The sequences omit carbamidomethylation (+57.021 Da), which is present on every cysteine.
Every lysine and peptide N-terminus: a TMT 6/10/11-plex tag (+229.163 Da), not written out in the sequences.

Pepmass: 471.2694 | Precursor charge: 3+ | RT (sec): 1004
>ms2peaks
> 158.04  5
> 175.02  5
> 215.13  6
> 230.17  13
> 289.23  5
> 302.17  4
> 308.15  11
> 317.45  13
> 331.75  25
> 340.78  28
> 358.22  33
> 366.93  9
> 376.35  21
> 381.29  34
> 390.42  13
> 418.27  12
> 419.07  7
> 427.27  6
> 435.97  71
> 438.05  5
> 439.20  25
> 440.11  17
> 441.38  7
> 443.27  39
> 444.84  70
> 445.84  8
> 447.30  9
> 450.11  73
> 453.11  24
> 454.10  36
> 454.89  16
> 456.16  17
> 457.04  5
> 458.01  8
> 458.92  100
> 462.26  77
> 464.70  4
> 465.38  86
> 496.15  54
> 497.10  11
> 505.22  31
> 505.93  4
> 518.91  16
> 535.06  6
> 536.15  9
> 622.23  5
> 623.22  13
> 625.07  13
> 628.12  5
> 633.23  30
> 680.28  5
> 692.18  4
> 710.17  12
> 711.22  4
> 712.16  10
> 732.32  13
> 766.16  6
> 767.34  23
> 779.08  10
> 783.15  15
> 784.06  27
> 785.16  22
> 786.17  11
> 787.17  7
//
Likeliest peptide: EHPSVQEK
How sure: 90%
Cleavages seen: 5 of 7
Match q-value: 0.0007
Protein match: C-Jun-amino-terminal kinase-interacting protein 3 (Mapk8ip3, Q9ESN9)
Organism: Mus musculus
Neutral mass: 1410.786 Da
Order not fixed by the main ion series: E1-H2, P3-S4
What each peak is: 376.35 [y1]; 505.22 [y2]; 633.23 [y3]; 732.32 [y4]; 366.93 [y4++]; 458.92 [y6++]; 496.15 [b2]; 680.28 [b4]; 340.78 [b4++]; 390.42 [b5++]; 454.10 [b6++]; 518.91 [b7++]; 358.22 [y1-H2O]; 331.75 [b4-H2O++]; 381.29 [b5-H2O++]; 465.38 [precursor-H2O+++]; 497.10 [b2 iso1]

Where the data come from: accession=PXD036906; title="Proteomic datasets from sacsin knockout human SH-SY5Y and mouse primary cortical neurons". The sample was prepared from Mus musculus. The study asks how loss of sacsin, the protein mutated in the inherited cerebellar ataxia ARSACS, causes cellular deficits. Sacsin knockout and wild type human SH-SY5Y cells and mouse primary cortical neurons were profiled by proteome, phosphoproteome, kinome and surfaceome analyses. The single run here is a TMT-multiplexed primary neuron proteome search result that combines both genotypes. The protease used was trypsin. The spectra were recorded with CID fragmentation. The fragment scans are low resolution (about ±0.5 m/z).